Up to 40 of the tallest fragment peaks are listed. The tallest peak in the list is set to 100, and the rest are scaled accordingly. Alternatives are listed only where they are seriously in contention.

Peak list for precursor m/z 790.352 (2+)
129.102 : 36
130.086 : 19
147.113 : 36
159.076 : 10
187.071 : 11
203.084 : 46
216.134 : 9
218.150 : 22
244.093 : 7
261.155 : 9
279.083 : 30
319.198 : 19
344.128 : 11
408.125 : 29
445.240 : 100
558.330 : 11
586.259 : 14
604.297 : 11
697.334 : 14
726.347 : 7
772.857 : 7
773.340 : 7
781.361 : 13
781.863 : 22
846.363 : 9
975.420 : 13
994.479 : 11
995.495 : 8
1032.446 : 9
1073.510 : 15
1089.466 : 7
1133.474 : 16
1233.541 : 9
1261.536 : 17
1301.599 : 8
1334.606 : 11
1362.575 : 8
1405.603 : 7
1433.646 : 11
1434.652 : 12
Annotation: 147.113: y1 +K | 261.155: y2 +N | 445.240: y4 +PS | 1073.510: y10 | 279.083: b2 +MM[Oxidation] | 408.125: b3 +E | 129.102: y1-H2O | 130.086: y1-NH3 | 344.128: b3-CH4SO
Assignment: MM[Oxidation]EVDGDVEIPSNK
Chance of being right: 0.60
Competing matches: M[Oxidation]MEVDGDVEIPSNK [0.40]
Positional isomers that this scan does not fully resolve.
Protein's organism: Mus musculus
Observed mass: 1578.689 Da

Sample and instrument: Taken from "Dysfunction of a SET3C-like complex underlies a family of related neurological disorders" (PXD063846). The specimen is from Mus musculus. The sample: strain: Flp-In T-REx 293; material: cells; genotype: TBLR1 knockout; treatment: bait: wild-type TBLR1-mCherry. The digest was prepared with trypsin. Fragmentation used: HCD.